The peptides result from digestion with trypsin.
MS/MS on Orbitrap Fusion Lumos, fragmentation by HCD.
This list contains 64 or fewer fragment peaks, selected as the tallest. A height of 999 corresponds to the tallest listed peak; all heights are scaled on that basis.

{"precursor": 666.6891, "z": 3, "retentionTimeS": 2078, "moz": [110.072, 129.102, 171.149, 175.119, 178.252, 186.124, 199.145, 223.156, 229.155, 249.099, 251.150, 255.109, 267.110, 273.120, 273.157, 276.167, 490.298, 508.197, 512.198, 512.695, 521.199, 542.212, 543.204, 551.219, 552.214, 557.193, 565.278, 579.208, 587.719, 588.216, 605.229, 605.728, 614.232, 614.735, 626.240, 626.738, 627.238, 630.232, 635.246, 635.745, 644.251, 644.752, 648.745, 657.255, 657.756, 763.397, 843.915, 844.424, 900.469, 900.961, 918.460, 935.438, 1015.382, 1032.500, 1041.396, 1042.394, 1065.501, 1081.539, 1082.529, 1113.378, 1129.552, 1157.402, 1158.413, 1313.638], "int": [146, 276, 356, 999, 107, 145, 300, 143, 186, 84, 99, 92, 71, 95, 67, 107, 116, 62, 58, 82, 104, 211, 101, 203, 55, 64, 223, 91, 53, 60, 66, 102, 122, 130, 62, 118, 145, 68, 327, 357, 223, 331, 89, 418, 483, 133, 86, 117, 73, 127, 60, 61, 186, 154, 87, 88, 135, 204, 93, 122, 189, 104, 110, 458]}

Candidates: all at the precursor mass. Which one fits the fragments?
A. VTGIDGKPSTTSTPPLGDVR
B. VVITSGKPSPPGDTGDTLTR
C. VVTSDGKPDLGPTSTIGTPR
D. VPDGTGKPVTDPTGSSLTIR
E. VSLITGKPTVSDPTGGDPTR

Answer: B, VVITSGKPSPPGDTGDTLTR. Match counts for b and y ions: 1 for A, 12 for B, 3 for C, 1 for D and 2 for E.

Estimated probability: 99%
Matched peaks:
- a2, 171.149
- y1, 175.119
- y3-H2O 2+, 186.124
- b2, 199.145
- internal SGK, 273.157
- y2, 276.167
- y4, 490.298
- internal PGDTGD, 543.204
- y11 2+, 565.278
- y7, 763.397
- y17 2+, 843.915
- y17 2+ isotope, 844.424
- y18 2+, 900.469
- y9, 935.438
- y10, 1032.500
- y11, 1129.552
- y13, 1313.638